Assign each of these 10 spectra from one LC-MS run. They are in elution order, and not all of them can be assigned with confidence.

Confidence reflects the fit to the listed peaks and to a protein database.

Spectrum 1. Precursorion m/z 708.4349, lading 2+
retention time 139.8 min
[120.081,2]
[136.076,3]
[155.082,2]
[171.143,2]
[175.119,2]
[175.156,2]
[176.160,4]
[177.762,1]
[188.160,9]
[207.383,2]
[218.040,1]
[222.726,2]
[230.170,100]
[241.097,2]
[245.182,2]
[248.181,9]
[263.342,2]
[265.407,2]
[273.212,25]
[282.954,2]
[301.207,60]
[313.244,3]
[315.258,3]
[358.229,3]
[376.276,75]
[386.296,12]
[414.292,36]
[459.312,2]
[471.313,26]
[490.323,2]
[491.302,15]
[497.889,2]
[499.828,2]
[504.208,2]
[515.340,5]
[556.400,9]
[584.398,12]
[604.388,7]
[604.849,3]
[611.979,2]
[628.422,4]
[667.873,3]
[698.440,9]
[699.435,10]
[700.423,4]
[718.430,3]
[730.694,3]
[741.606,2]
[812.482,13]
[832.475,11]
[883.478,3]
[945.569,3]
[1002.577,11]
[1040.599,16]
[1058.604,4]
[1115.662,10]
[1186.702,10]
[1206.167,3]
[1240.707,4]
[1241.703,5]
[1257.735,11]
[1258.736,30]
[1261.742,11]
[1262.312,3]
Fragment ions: 376.276 [y1], 491.302 [y2], 604.388 [y3], 718.430 [y4], 832.475 [y5], 1002.577 [y7], 1115.662 [y8], 301.207 [b1], 414.292 [b2], 471.313 [b3], 584.398 [b4], 698.440 [b5], 812.482 [b6], 1040.599 [b8], 700.423 [y4-H2O], 273.212 [a1], 386.296 [a2], 556.400 [a4], 699.435 [precursor-H2O++], 230.170 [tag ion]
Sequence: [+229.1629]-AIGLNNLDK[+229.1629] - 99%
PTMs: a TMT 6/10/11-plex tag on the N-terminus and a TMT 6/10/11-plex tag on K9; Molecular formula: C57[13C]8H112N14[15N]2O18; Monoisotopic mass: 1414.8550 Da; Backbone bonds with an ion: 8 of 8; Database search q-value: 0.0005; Measured neutral mass: 1414.855 Da; Peptide ends: one end was not made by the enzyme

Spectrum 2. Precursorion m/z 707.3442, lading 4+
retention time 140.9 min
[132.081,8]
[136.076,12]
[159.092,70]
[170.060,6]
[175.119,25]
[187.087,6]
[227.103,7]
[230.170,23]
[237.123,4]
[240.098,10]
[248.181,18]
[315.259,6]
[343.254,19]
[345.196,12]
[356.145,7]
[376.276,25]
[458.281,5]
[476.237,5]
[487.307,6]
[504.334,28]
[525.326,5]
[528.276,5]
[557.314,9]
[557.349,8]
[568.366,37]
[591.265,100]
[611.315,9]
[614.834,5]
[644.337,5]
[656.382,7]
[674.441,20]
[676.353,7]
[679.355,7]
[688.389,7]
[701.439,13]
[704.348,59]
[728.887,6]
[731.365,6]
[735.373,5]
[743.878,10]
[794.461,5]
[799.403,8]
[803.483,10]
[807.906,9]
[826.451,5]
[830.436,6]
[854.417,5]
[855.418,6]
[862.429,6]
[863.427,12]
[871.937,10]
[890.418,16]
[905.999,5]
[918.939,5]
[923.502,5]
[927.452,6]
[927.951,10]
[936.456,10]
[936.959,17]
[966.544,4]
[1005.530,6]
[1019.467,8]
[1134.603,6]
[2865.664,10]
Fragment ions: 175.119 [y1], 345.196 [b1], 476.237 [b2], 591.265 [b3], 704.348 [b4], 1019.467 [b6], 528.276 [y4-NH3], 830.436 [y7-CH4SO], 676.353 [a4], 159.092 [imm. W], 230.170 [tag ion]
Sequence: [+229.1629]-DMDLWEQQEEERITTM[+15.9949]QLER with an M+1 precursor - 80%
Measured neutral mass: 2825.348 Da (M+1 peak)

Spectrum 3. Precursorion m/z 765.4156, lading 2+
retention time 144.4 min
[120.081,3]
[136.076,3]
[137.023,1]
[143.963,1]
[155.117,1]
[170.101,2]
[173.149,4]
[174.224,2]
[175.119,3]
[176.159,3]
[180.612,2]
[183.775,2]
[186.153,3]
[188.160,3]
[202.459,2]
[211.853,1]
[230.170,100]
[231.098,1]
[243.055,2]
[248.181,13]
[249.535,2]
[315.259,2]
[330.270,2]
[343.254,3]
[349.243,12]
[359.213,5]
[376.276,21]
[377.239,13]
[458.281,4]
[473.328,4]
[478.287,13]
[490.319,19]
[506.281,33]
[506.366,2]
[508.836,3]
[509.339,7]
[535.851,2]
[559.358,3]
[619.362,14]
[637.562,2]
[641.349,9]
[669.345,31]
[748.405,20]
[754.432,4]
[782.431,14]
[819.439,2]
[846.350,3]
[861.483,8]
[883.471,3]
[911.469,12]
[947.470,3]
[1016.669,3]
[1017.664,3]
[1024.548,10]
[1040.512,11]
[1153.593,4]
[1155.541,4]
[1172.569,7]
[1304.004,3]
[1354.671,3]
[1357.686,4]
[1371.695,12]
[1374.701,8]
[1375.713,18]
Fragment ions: 376.276 [y1], 490.319 [y2], 619.362 [y3], 748.405 [y4], 861.483 [y5], 1024.548 [y6], 1153.593 [y7], 377.239 [b1], 506.281 [b2], 669.345 [b3], 782.431 [b4], 911.469 [b5], 1040.512 [b6], 349.243 [a1], 478.287 [a2], 641.349 [a3], 754.432 [a4], 883.471 [a5], 120.081 [imm. F], 136.076 [imm. Y], 230.170 [tag ion]
Sequence: [+229.1629]-FEYIEENK[+229.1629] - 99%
PTMs: a TMT 6/10/11-plex tag on the N-terminus and a TMT 6/10/11-plex tag on K8; Molecular formula: C65[13C]8H110N12[15N]2O21; Monoisotopic mass: 1528.8179 Da; Backbone bonds with an ion: 7 of 7; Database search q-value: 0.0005; Measured neutral mass: 1528.817 Da; Peptide ends: one end was not made by the enzyme

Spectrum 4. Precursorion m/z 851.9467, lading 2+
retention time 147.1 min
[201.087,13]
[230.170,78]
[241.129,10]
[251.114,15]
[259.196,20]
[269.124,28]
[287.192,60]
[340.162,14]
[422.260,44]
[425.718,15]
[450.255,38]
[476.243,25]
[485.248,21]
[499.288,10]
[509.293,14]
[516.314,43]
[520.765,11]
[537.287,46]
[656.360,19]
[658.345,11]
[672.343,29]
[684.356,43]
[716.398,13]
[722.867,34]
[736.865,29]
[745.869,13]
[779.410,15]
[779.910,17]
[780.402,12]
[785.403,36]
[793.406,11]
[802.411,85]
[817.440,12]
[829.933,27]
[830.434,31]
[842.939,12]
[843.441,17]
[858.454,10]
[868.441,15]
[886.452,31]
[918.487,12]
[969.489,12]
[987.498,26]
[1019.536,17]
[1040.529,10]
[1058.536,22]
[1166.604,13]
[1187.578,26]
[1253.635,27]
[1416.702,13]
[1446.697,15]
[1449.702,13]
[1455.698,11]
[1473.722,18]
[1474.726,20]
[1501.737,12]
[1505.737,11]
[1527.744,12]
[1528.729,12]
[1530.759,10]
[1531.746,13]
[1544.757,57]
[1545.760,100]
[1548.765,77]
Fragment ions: 516.314 [y4], 716.398 [y6], 817.440 [y7], 918.487 [y8], 1019.536 [y9], 1166.604 [y10], 1253.635 [y11], 1416.702 [y12], 287.192 [b1], 450.255 [b2], 537.287 [b3], 684.356 [b4], 785.403 [b5], 886.452 [b6], 987.498 [b7], 1058.536 [b8], 1187.578 [b9], 672.343 [b10++], 736.865 [b11++], 793.406 [b12++], 499.288 [y4-NH3], 868.441 [b6-H2O], 969.489 [b7-H2O], 1040.529 [b8-H2O], 1455.698 [b11-NH3], 259.196 [a1], 422.260 [a2], 509.293 [a3], 656.360 [a4], 858.454 [a6], 842.939 [precursor-H2O++], 201.087 [int. AE], 230.170 [tag ion], 843.441 [precursor-H2O++ 13C]
Sequence: [+229.1629]-GYSFTTTAEREIV - 99%
PTMs: a TMT 6/10/11-plex tag on the N-terminus; Molecular formula: C73[13C]4H120N17[15N]O25; Monoisotopic mass: 1701.8777 Da; Backbone bonds with an ion: 12 of 12; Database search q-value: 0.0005; Measured neutral mass: 1701.879 Da; Peptide ends: one end was not made by the enzyme

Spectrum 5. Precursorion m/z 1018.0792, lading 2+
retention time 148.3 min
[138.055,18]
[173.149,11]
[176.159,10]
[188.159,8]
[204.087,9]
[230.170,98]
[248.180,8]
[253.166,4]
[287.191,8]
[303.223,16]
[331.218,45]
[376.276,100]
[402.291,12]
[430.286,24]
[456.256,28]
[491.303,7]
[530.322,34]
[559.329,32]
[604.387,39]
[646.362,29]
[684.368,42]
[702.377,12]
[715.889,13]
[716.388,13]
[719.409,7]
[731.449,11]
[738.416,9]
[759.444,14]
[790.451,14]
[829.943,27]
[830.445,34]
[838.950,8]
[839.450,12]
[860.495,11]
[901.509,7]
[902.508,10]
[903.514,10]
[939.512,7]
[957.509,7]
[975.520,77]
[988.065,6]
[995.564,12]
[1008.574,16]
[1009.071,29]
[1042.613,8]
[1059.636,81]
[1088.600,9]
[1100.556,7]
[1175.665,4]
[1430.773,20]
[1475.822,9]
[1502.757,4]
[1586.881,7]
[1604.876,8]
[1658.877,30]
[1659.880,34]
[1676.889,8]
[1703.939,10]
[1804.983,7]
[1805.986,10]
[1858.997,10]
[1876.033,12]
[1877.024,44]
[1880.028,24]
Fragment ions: 376.276 [y1], 491.303 [y2], 604.387 [y3], 719.409 [y4], 790.451 [y5], 1059.636 [y7], 530.322 [y7++], 1475.822 [y11], 738.416 [y11++], 1604.876 [y12], 1703.939 [y13], 331.218 [b1], 430.286 [b2], 559.329 [b3], 646.362 [b4], 759.444 [b5], 860.495 [b6], 975.520 [b7], 1088.600 [b8], 1430.773 [b11], 715.889 [b11++], 1658.877 [b13], 829.943 [b13++], 1042.613 [y7-NH3], 957.509 [b7-H2O], 303.223 [a1], 402.291 [a2], 731.449 [a5], 1008.574 [precursor-H2O++], 1009.071 [precursor-NH3++], 456.256 [int. DIRA], 230.170 [tag ion], 716.388 [b11++ 13C], 830.445 [b13++ 13C], 1659.880 [b13 13C]
Sequence: [+229.1629]-TVESITDIRADIDK[+229.1629] with an M+1 precursor - 99%
PTMs: a TMT 6/10/11-plex tag on the N-terminus and a TMT 6/10/11-plex tag on K14; Molecular formula: C82[13C]8H154N20[15N]2O30; Monoisotopic mass: 2033.1410 Da; Backbone bonds with an ion: 13 of 13; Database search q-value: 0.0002; Measured neutral mass: 2034.144 Da (M+1 peak)

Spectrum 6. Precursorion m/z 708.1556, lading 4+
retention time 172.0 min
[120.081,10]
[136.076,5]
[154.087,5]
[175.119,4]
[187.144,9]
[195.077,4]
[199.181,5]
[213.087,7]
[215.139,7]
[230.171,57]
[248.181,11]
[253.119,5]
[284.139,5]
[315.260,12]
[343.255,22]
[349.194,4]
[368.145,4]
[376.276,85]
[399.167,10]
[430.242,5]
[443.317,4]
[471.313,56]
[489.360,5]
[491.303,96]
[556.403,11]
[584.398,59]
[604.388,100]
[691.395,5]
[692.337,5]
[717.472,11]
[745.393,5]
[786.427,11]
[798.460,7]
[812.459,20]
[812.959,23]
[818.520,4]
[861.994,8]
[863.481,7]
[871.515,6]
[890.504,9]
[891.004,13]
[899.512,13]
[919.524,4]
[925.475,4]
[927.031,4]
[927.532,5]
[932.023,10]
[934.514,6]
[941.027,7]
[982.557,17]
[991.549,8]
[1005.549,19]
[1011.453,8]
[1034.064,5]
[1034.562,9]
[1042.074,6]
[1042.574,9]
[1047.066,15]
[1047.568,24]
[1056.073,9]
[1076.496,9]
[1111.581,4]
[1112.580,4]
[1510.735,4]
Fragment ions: 376.276 [y1], 491.303 [y2], 604.388 [y3], 717.472 [y4], 818.520 [y5], 343.255 [b1], 471.313 [b2], 584.398 [b3], 982.557 [b6], 691.395 [b10++], 812.459 [b12++], 861.994 [b13++], 890.504 [b14++], 941.027 [b15++], 1005.549 [b16++], 1056.073 [b17++], 932.023 [b15-H2O++], 1047.066 [b17-H2O++], 1047.568 [b17-NH3++], 315.260 [a1], 443.317 [a2], 556.403 [a3], 187.144 [int. TI-CO], 215.139 [int. TI], 284.139 [int. PW], 399.167 [int. PWD], 230.171 [tag ion], 812.959 [b12++ 13C], 891.004 [b14++ 13C]
Sequence: [+229.1629]-IQLPWDSVGRLEVGTETIIDK[+229.1629] with an M+2 precursor - 99%
PTMs: a TMT 6/10/11-plex tag on the N-terminus and a TMT 6/10/11-plex tag on K21; Molecular formula: C122[13C]8H213N29[15N]2O38; Monoisotopic mass: 2826.5897 Da; Backbone bonds with an ion: 14 of 20; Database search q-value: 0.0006; Measured neutral mass: 2828.593 Da (M+2 peak)

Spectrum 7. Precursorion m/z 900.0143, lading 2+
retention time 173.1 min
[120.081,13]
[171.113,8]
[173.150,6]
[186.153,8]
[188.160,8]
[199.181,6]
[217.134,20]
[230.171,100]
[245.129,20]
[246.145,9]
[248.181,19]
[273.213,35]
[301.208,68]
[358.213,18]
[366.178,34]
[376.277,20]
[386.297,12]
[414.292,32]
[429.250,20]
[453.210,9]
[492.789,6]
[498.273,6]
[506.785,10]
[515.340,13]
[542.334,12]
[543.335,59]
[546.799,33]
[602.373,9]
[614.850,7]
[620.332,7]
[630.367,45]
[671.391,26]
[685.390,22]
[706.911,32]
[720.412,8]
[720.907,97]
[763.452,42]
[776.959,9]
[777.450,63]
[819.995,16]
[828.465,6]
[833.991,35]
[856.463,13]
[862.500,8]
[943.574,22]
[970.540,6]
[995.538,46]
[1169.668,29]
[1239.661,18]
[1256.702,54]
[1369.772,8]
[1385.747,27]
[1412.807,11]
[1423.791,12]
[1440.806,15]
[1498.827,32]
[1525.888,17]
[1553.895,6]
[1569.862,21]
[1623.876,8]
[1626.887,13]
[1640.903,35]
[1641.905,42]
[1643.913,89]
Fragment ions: 246.145 [y3], 943.574 [y9], 1169.668 [y11], 1385.747 [y13], 1498.827 [y14], 301.208 [b1], 414.292 [b2], 543.335 [b3], 630.367 [b4], 856.463 [b6], 506.785 [b7++], 1369.772 [b10], 685.390 [b10++], 1440.806 [b11], 720.907 [b11++], 1553.895 [b12], 777.450 [b12++], 833.991 [b13++], 862.500 [b14++], 995.538 [b7-NH3], 498.273 [b7-NH3++], 546.799 [b8-NH3++], 1239.661 [b9-NH3], 620.332 [b9-NH3++], 1423.791 [b11-NH3], 273.213 [a1], 386.297 [a2], 515.340 [a3], 602.373 [a4], 828.465 [a6], 1412.807 [a11], 1525.888 [a12], 171.113 [int. LG], 217.134 [int. PF-CO], 245.129 [int. PF], 358.213 [int. PFL], 429.250 [int. PFLA], 542.334 [int. PFLAI], 120.081 [imm. F], 230.171 [tag ion]
Sequence: [+229.1629]-ALESPERPFLAILGG - 99%
PTMs: a TMT 6/10/11-plex tag on the N-terminus; Molecular formula: C80[13C]4H136N19[15N]O23; Monoisotopic mass: 1798.0192 Da; Backbone bonds with an ion: 11 of 14; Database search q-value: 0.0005; Measured neutral mass: 1798.014 Da; Peptide ends: one end was not made by the enzyme

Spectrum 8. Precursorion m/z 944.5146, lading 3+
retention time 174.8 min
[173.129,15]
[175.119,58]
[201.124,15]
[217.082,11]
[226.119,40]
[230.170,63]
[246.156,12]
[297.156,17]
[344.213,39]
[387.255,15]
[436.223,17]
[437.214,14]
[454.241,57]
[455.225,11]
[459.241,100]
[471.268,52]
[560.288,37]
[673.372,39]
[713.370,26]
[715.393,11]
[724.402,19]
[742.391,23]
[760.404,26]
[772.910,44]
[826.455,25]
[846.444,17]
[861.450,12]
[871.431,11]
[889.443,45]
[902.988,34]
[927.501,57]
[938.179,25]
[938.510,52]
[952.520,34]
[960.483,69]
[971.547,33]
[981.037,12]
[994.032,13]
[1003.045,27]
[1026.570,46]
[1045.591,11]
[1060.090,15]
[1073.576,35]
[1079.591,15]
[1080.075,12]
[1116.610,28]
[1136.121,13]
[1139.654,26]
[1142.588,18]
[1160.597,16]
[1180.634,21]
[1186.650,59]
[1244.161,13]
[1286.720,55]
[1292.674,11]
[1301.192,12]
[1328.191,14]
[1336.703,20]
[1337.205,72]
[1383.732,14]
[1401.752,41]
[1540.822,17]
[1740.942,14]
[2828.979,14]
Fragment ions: 175.119 [y1], 246.156 [y2], 471.268 [y4], 713.370 [y6], 826.455 [y7], 927.501 [y8], 1026.570 [y9], 1139.654 [y10], 1286.720 [y11], 1401.752 [y12], 971.547 [y17++], 1079.591 [y19++], 1136.121 [y20++], 1186.650 [y21++], 1244.161 [y22++], 344.213 [b1], 459.241 [b2], 560.288 [b3], 673.372 [b4], 760.404 [b5], 889.443 [b6], 960.483 [b7], 1073.576 [b8], 1160.597 [b9], 715.393 [b11++], 772.910 [b12++], 846.444 [b13++], 902.988 [b14++], 952.520 [b15++], 1003.045 [b16++], 1116.610 [b18++], 1180.634 [b19++], 454.241 [y4-NH3], 1383.732 [y12-H2O], 1540.822 [y13-NH3], 1740.942 [y15-NH3], 742.391 [b5-H2O], 871.431 [b6-H2O], 1142.588 [b9-H2O], 994.032 [b16-H2O++], 861.450 [a6], 938.179 [precursor-H2O+++], 938.510 [precursor-NH3+++], 173.129 [int. LS-CO], 201.124 [int. LS], 217.082 [int. DT], 226.119 [int. QP], 297.156 [int. PQA], 230.170 [tag ion]
Sequence: [+229.1629]-NDTLSEAISIRDFLVTLNQPQAR with an M+1 precursor - 99%
PTMs: a TMT 6/10/11-plex tag on the N-terminus; Molecular formula: C120[13C]4H205N34[15N]O40; Monoisotopic mass: 2829.5188 Da; Backbone bonds with an ion: 20 of 22; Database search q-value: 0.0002; Measured neutral mass: 2830.522 Da (M+1 peak)

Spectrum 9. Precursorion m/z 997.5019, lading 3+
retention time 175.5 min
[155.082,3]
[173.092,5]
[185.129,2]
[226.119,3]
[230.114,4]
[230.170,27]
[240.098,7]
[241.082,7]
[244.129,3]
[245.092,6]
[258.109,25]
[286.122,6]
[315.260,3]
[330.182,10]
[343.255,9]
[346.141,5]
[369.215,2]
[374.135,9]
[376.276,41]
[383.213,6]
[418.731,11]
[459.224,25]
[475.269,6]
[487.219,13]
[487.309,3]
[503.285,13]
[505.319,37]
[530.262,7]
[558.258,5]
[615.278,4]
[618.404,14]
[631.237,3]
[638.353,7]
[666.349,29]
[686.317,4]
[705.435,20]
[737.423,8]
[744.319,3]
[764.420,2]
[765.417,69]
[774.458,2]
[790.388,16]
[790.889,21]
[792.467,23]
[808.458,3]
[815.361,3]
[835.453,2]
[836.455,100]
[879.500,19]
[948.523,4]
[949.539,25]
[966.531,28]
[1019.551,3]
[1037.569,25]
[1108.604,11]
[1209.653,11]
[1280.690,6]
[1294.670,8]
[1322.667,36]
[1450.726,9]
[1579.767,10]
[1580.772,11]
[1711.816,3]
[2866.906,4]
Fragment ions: 376.276 [y1], 505.319 [y2], 618.404 [y3], 705.435 [y4], 792.467 [y5], 879.500 [y6], 966.531 [y7], 1037.569 [y8], 1108.604 [y9], 1209.653 [y10], 1280.690 [y11], 343.255 [b1], 503.285 [b2], 666.349 [b3], 765.417 [b4], 836.455 [b5], 949.539 [b6], 1322.667 [b9], 1450.726 [b10], 1579.767 [b11], 487.309 [y2-H2O], 774.458 [y5-H2O], 948.523 [y7-H2O], 1019.551 [y8-H2O], 315.260 [a1], 638.353 [a3], 737.423 [a4], 808.458 [a5], 1294.670 [a9], 155.082 [int. AT-H2O], 173.092 [int. AT], 185.129 [int. AL], 226.119 [int. ATA-H2O], 230.114 [int. AAS], 240.098 [int. EQ-H2O], 244.129 [int. ATA], 245.092 [int. D[-18.0106]F], 258.109 [int. EQ], 374.135 [int. D[-18.0106]FE], 487.219 [int. LD[-18.0106]FE], 230.170 [tag ion], 1580.772 [b11 13C]
Sequence: [+229.1629]-LC[+57.0215]YVALD[-18.0106]FEQEMATAASSSSLEK[+229.1629] - 45% / [+229.1629]-LC[+57.0215]YVALDFE[-18.0106]QEMATAASSSSLEK[+229.1629] - 40%
These differ only in where the modification sits.
Measured neutral mass: 2989.484 Da

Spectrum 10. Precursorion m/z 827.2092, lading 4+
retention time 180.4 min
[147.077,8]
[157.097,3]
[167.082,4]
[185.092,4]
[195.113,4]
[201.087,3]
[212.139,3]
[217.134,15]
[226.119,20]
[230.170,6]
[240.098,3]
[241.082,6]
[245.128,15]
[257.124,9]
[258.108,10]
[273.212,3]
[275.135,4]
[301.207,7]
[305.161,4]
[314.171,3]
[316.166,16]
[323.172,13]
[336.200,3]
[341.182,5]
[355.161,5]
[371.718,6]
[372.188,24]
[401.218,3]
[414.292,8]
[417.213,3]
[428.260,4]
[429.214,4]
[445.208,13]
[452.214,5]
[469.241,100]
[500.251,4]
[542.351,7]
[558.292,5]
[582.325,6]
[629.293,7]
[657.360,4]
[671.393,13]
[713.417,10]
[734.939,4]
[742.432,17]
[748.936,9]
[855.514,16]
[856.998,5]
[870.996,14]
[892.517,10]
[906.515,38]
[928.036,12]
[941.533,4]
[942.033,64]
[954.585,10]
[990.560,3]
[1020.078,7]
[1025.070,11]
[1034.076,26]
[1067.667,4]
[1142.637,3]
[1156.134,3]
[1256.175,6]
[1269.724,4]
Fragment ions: 147.077 [y1], 275.135 [y2], 372.188 [y3], 469.241 [y4], 582.325 [y5], 301.207 [b1], 414.292 [b2], 542.351 [b3], 671.393 [b4], 742.432 [b5], 855.514 [b6], 954.585 [b7], 1067.667 [b8], 1269.724 [b10], 713.417 [b11++], 748.936 [b12++], 870.996 [b14++], 906.515 [b15++], 942.033 [b16++], 990.560 [b17++], 1034.076 [b18++], 1156.134 [b20++], 1256.175 [b22++], 257.124 [y2-H2O], 258.108 [y2-NH3], 355.161 [y3-NH3], 452.214 [y4-NH3], 1025.070 [b18-H2O++], 273.212 [a1], 157.097 [int. PS-CO], 167.082 [int. PS-H2O], 185.092 [int. PS], 195.113 [int. PP], 201.087 [int. EA], 217.134 [int. PF-CO], 226.119 [int. PQ], 245.128 [int. PF], 314.171 [int. EAL], 316.166 [int. APF], 323.172 [int. PPQ], 429.214 [int. PSPF], 445.208 [int. PFAE], 500.251 [int. PSPFA], 558.292 [int. PFAEL], 629.293 [int. PSPFAE], 657.360 [int. PFAELV], 230.170 [tag ion]
Sequence: [+229.1629]-ALQEALVLSDRAPFAAPSPFAELVLPPQQ with an M+1 precursor - 99%
PTMs: a TMT 6/10/11-plex tag on the N-terminus; Molecular formula: C150[13C]4H243N36[15N]O43; Monoisotopic mass: 3303.8070 Da; Backbone bonds with an ion: 23 of 28; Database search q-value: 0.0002; Measured neutral mass: 3304.808 Da (M+1 peak)

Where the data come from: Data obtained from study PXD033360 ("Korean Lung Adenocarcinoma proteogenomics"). The sample material stems from Homo sapiens. Sample details: material: lung tissue; clinical group: never-smoker lung adenocarcinoma without EGFR or ALK alteration; extract: tryptic peptides, high-pH reversed-phase fraction, global proteome; fraction: 10. Digestion enzyme: trypsin. The instrument in this experiment was Q Exactive; ions were fragmented by HCD.